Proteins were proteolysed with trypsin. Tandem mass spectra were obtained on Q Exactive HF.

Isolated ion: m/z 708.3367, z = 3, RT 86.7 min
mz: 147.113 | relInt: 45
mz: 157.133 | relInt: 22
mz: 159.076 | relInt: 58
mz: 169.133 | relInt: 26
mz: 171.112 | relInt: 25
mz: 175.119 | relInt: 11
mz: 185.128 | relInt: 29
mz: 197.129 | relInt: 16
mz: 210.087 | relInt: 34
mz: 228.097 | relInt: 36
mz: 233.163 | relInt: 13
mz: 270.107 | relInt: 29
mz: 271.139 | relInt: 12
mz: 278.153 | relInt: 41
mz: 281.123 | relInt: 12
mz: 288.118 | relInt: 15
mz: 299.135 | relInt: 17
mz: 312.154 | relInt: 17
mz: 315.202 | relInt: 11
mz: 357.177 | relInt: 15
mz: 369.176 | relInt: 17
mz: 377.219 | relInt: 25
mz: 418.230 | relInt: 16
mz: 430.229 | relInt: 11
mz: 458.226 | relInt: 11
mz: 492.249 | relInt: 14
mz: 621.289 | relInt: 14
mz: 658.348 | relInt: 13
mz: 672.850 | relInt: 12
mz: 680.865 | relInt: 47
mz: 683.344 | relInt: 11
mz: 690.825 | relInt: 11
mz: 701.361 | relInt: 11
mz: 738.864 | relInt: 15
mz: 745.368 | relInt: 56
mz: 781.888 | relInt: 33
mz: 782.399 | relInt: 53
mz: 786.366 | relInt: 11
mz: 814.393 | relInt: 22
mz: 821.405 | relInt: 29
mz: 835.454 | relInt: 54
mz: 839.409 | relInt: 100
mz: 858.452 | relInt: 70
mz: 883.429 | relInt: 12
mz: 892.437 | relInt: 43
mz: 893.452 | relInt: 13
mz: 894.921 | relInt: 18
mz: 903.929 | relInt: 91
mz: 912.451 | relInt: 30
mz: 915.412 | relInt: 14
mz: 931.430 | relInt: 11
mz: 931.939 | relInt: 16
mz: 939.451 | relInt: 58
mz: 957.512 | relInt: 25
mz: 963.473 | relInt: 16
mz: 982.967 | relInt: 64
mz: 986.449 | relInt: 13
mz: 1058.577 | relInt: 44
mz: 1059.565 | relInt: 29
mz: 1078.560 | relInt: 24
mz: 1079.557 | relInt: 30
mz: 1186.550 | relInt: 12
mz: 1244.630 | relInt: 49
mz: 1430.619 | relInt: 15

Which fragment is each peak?
147.113 y1, 157.133 internal LA-28, 159.076 b2, 185.128 internal LA, 228.097 b3-18, 270.107 internal SAE-18, 278.153 y2, 288.118 internal SAE, 299.135 b4-18, 377.219 y3, 492.249 y4, 621.289 y5, 680.865 y12^2+, 781.888 y14^2+, 821.405 y7, 839.409 y15^2+, 892.437 y8, 894.921 y16-18^2+, 903.929 y16^2+, 939.451 y17^2+, 963.473 y9, 982.967 y18^2+

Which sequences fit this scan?
1. GTSAEDSDQRLAALSEDVMK (99%)